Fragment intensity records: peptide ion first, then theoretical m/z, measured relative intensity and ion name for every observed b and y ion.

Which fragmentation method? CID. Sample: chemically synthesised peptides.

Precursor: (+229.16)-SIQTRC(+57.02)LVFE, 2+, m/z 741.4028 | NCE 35
295.129 100 <y2>
317.202 80 <b1>
394.197 20 <y3>
408.250 120 <b5++>
412.210 20 <y6++>
430.286 80 <b2>
488.266 170 <b6++>
507.281 20 <y4>
526.763 20 <y8++>
544.808 310 <b7++>
558.345 150 <b3>
583.305 10 <y9++>
594.342 1000 <b8++>
659.393 120 <b4>
667.876 850 <b9++>
815.494 50 <b5>
823.413 50 <y6>
924.461 70 <y7>
975.524 20 <b6>
1052.519 90 <y8>
1088.608 50 <b7>
1165.603 90 <y9>
1187.677 140 <b8>

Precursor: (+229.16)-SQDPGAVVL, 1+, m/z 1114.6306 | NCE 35
445.261 40 <b2>
555.350 30 <y6>
560.288 1000 <b3>
657.341 10 <b4>
714.362 40 <b5>
785.399 200 <b6>
884.468 440 <b7>
983.536 520 <b8>

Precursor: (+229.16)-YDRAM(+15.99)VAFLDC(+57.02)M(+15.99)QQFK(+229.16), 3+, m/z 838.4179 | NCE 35
376.276 231 <y1>
508.260 77 <b2>
523.344 231 <y2>
651.403 231 <y3>
656.850 154 <b9++>
714.363 1000 <b10++>
731.357 77 <y9++>
779.461 154 <y4>
794.378 154 <b11++>
816.410 154 <y11++>
867.896 77 <b12++>
931.925 154 <b13++>
995.955 154 <b14++>
1003.497 154 <y14++>
1069.489 154 <b15++>
1086.527 308 <y6>
1201.554 77 <y7>

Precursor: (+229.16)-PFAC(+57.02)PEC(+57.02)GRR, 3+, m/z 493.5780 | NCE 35
175.119 463 <y1>
274.640 582 <y4++>
327.223 15 <b1>
331.220 30 <y2>
339.161 45 <y5++>
387.687 328 <y6++>
388.242 209 <y3>
467.703 269 <y7++>
474.291 507 <b2>
503.221 104 <y8++>
545.328 761 <b3>
548.272 209 <y4>
576.755 194 <y9++>
652.807 1000 <b9++>
677.315 164 <y5>
705.359 612 <b4>
774.368 104 <y6>
931.455 254 <b6>
1091.485 15 <b7>
1148.507 30 <b8>

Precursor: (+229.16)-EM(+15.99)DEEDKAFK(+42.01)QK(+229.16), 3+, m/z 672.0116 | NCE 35
252.671 10 <y2++>
337.724 180 <y3++>
359.213 40 <b1>
376.276 750 <y1>
411.258 280 <y4++>
446.776 70 <y5++>
504.334 1000 <y2>
506.248 80 <b2>
510.824 10 <y6++>
561.745 70 <b7++>
568.337 20 <y7++>
597.263 240 <b8++>
621.275 320 <b3>
632.859 90 <y8++>
697.380 10 <y9++>
750.318 20 <b4>
754.893 20 <y10++>
755.850 470 <b10++>
819.880 220 <b11++>
821.508 440 <y4>
828.411 20 <y11++>
892.545 180 <y5>
1122.482 20 <b7>
1193.519 50 <b8>
1340.588 140 <b9>

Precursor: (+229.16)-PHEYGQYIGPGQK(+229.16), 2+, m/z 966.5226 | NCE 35
376.276 120 <y1>
464.282 150 <b2>
471.238 10 <b6++>
504.334 60 <y2>
560.322 10 <y8++>
561.356 60 <y3>
593.324 300 <b3>
658.409 390 <y4>
714.859 50 <b11++>
715.430 1000 <y5>
756.388 220 <b4>
813.409 120 <b5>
828.514 300 <y6>
941.468 290 <b6>
991.577 200 <y7>
1104.531 450 <b7>
1119.636 50 <y8>
1176.657 290 <y9>
1217.615 590 <b8>
1274.637 260 <b9>
1339.721 290 <y10>
1428.711 30 <b11>
1468.763 90 <y11>
1556.770 90 <b12>
1605.822 50 <y12>

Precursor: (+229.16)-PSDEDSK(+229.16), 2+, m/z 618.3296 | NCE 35
376.276 170 <y1>
414.255 30 <b2>
455.222 20 <y6++>
463.308 1000 <y2>
529.282 690 <b3>
578.335 210 <y3>
658.325 100 <b4>
707.377 510 <y4>
773.352 850 <b5>
822.404 50 <y5>
860.383 30 <b6>
909.436 30 <y6>

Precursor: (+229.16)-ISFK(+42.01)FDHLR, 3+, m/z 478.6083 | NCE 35
175.119 110 <y1>
213.135 240 <y3++>
270.648 80 <y4++>
288.203 220 <y2>
343.254 50 <b1>
344.182 200 <y5++>
374.234 180 <b4++>
425.262 530 <y3>
429.235 250 <y6++>
430.286 200 <b2>
447.768 10 <b5++>
502.769 30 <y7++>
505.281 10 <b6++>
540.289 660 <y4>
546.285 60 <y8++>
573.811 180 <b7++>
577.355 220 <b3>
630.353 150 <b8++>
687.357 1000 <y5>
747.460 420 <b4>
857.463 40 <y6>
894.529 50 <b5>
1009.556 110 <b6>

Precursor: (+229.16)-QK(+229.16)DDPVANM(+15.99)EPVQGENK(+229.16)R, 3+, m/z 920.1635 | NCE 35
415.760 118 <b3++>
473.274 471 <b4++>
578.835 353 <y8++>
663.875 59 <b8++>
773.896 59 <y11++>
801.914 177 <b10++>
830.514 353 <b3>
832.484 118 <y5>
907.475 353 <y14++>
945.541 1000 <b4>
964.989 235 <y15++>
1156.664 177 <y8>
1292.686 118 <b17++>

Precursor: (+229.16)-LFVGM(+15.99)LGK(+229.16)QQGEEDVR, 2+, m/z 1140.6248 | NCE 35
343.254 269 <b1>
389.214 192 <y3>
490.323 385 <b2>
518.257 308 <y4>
589.391 577 <b3>
646.413 346 <b4>
647.299 154 <y5>
659.352 154 <y9++>
660.909 154 <b8++>
687.862 115 <y10++>
704.321 423 <y6>
724.939 115 <b9++>
744.404 231 <y11++>
788.968 154 <b10++>
793.448 500 <b5>
817.479 269 <b11++>
832.380 423 <y7>
846.433 423 <y13++>
882.000 192 <b12++>
895.967 385 <y14++>
906.532 461 <b6>
946.521 500 <b13++>
960.438 577 <y8>
963.553 231 <b7>
969.501 615 <y15++>
1004.035 308 <b14++>
1053.569 961 <b15++>
1317.696 539 <y9>
1320.811 500 <b8>
1374.718 1000 <y10>
1448.870 154 <b9>
1487.802 577 <y11>
1576.929 461 <b10>
1633.950 346 <b11>
1634.837 154 <y12>
1691.858 769 <y13>
1762.993 461 <b12>
1790.927 231 <y14>
1892.035 269 <b13>
1937.995 346 <y15>

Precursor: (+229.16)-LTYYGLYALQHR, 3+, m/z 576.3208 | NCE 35
175.119 50 <y1>
220.622 10 <y3++>
277.164 60 <y4++>
312.178 270 <y2>
343.254 60 <b1>
394.214 380 <y6++>
440.236 420 <y3>
444.302 50 <b2>
450.756 90 <y7++>
479.267 190 <y8++>
553.320 900 <y4>
560.799 350 <y9++>
607.365 340 <b3>
624.358 930 <y5>
642.330 30 <y10++>
692.854 160 <y11++>
770.429 190 <b4>
776.922 150 <b11++>
787.421 1000 <y6>
827.450 910 <b5>
900.505 50 <y7>
940.534 850 <b6>
957.526 80 <y8>
1103.597 70 <b7>
1174.635 70 <b8>
1287.719 20 <b9>
1415.777 20 <b10>

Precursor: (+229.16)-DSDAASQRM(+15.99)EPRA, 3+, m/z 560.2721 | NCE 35
343.209 526 <y3>
530.765 105 <b8++>
531.261 53 <y9++>
547.256 237 <b3>
566.780 211 <y10++>
618.293 26 <b4>
667.810 53 <y12++>
668.804 1000 <b10++>
689.330 53 <b5>

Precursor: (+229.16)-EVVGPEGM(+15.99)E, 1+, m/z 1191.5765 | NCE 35
359.213 140 <b1>
458.281 620 <b2>
557.350 1000 <b3>
578.213 130 <y5>
614.371 510 <b4>
635.234 250 <y6>
711.424 50 <b5>
734.303 200 <y7>
833.371 180 <y8>
840.466 890 <b6>
897.488 300 <b7>
1044.523 400 <b8>

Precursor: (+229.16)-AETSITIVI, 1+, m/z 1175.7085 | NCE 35
430.250 50 <b2>
531.298 40 <b3>
618.330 150 <b4>
731.414 330 <b5>
832.461 460 <b6>
945.545 740 <b7>
1044.614 1000 <b8>